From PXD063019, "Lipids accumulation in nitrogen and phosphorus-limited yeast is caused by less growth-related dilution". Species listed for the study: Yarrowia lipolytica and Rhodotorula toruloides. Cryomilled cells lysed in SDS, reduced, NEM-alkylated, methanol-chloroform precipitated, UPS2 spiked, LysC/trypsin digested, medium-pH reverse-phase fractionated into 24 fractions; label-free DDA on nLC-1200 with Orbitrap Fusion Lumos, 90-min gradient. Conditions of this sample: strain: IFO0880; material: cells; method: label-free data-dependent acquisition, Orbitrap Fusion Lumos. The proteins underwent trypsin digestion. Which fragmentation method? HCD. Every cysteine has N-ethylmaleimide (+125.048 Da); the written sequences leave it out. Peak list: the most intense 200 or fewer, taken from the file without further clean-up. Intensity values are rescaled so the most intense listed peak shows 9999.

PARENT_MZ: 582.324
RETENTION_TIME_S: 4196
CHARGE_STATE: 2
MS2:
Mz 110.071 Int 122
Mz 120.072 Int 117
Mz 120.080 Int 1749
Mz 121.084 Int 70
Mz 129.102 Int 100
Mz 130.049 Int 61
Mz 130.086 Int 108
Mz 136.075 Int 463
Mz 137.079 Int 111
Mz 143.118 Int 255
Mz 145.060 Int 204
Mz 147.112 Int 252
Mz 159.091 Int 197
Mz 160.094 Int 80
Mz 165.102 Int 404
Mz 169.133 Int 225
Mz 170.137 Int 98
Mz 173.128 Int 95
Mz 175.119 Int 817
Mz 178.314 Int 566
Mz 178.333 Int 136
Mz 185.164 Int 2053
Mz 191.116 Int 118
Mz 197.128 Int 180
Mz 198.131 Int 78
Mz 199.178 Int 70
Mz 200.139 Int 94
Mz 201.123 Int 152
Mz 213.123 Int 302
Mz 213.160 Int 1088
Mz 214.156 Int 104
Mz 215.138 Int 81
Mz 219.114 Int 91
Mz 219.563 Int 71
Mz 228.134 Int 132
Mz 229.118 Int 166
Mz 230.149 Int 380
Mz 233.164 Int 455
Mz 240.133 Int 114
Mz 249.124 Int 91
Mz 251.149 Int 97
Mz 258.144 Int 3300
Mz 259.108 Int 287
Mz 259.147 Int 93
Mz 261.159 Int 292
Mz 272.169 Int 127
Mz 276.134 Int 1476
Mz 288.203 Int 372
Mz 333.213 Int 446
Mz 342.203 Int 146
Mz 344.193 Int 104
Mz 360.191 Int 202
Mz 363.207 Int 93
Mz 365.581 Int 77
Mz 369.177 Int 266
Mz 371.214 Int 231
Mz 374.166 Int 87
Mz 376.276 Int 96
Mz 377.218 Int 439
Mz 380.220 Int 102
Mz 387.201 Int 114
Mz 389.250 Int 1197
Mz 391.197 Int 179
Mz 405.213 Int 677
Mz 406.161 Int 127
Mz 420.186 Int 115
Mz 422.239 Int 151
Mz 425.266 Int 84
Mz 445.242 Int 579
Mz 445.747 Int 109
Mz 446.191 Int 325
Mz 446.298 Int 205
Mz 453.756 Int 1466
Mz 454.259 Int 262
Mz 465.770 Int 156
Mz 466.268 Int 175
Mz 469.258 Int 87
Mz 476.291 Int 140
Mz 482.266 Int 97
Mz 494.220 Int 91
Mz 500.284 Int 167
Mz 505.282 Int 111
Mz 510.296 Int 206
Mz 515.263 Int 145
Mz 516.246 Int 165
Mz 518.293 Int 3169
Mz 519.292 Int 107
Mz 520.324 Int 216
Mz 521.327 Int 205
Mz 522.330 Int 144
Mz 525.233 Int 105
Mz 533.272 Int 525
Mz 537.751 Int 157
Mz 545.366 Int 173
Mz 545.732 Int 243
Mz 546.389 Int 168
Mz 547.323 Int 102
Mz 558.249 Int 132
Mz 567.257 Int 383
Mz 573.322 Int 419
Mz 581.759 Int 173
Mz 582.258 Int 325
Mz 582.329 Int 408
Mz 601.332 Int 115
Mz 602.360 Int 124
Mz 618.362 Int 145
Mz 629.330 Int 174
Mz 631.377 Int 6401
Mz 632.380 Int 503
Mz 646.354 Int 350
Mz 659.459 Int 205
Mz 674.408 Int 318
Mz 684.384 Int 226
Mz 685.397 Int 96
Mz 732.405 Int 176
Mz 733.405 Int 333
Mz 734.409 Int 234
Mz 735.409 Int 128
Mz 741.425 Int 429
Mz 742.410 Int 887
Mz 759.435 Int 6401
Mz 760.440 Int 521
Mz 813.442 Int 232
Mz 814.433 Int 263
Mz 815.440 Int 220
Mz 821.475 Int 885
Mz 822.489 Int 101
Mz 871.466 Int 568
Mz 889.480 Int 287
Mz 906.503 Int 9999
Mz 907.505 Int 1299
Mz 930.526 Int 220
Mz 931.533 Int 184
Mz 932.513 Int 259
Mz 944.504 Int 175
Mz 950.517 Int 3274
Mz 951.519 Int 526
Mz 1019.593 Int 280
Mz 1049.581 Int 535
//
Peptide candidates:
1. SGIFQLETLR: 99%
Matched intensity: 66%
Cleavages seen: 8 of 9
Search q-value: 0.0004
Observed mass: 1162.633 Da
Order not shown by the fragments: S1-G2
Assigned peaks: y(1)+ at 175.119, y(2)+ at 288.203, y(3)+ at 389.250, y(4)+ at 518.293, y(5)+ at 631.377, y(6)+ at 759.435, y(6)++ at 380.220, y(7)+ at 906.503, y(7)++ at 453.756, y(8)+ at 1019.593, y(8)++ at 510.296, b(2)+ at 145.060, b(3)+ at 258.144, b(4)+ at 405.213, b(5)+ at 533.272, b(6)+ at 646.354, y(4)-H2O+ at 500.284, y(6)-H2O+ at 741.425, y(6)-NH3+ at 742.410, y(6)-H2O++ at 371.214, y(7)-NH3+ at 889.480, y(7)-NH3++ at 445.242, b(3)-H2O+ at 240.133, b(4)-H2O+ at 387.201, b(5)-H2O+ at 515.263, b(5)-NH3+ at 516.246, b(6)-NH3+ at 629.330, a(3)+ at 230.149, a(4)+ at 377.218, a(6)+ at 618.362, precursor-H2O++ at 573.322, int. TL-H2O at 197.128, int. TL at 215.138, int. IF-CO at 233.164, int. IF at 261.159, int. FQ at 276.134, F immonium at 120.080, F immonium isotope at 121.084, b(3)+ isotope at 259.147, y(7)-NH3++ isotope at 445.747, y(7)++ isotope at 454.259, y(4)+ isotope at 519.292, y(5)+ isotope at 632.380, y(6)+ isotope at 760.440, y(7)+ isotope at 907.505